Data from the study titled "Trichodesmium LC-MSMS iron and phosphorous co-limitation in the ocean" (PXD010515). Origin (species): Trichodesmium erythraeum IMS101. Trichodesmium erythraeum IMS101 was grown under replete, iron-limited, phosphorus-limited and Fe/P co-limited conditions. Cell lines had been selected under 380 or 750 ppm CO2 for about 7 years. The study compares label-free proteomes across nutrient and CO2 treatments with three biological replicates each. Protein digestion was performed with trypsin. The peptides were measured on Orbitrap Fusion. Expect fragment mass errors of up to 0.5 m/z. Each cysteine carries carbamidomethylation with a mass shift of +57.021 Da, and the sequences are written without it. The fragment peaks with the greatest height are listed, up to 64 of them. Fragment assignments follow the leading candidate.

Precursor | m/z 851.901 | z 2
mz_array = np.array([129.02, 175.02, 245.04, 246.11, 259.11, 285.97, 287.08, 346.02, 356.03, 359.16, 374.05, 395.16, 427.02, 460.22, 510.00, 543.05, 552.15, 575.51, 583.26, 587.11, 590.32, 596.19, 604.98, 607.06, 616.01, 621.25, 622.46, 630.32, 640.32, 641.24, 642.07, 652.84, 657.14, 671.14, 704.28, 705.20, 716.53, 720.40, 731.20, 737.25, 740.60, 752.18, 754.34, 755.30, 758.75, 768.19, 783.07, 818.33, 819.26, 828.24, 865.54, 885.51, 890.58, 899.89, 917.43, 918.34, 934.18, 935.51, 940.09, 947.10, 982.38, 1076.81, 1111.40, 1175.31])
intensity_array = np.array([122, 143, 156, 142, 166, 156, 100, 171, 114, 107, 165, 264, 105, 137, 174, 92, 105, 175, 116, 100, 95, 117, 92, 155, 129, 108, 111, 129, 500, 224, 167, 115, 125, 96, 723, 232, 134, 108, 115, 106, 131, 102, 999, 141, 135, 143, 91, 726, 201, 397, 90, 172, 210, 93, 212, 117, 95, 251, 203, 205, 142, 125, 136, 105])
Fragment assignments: y_1+ +R at 175.02; y_2+ +A at 246.11; y_3+ +L at 359.16; y_4+ +T at 460.22; y_6+ +PM[Oxidation] at 704.28; y_7+ +N at 818.33; y_8+ +V at 917.43; b_6+ at 657.14; b_4-H2O+ at 395.16; b_6-NH3+ at 640.32; b_7-H2O+ at 768.19; b_9-NH3+ at 982.38; b_6-NH3+ isotope at 641.24; y_6+ isotope at 705.20; y_7+ isotope at 819.26; y_8+ isotope at 918.34
Top hit: [Gln->pyro-Glu]-QISTDEEVNPM[Oxidation]TLAR - 0.99
Theoretical neutral mass: 1701.7880 Da | Cleavages seen: 8 of 14 | Measured neutral mass: 1701.787 Da | Residues whose order the peaks leave open: Q1-E6, P10-M11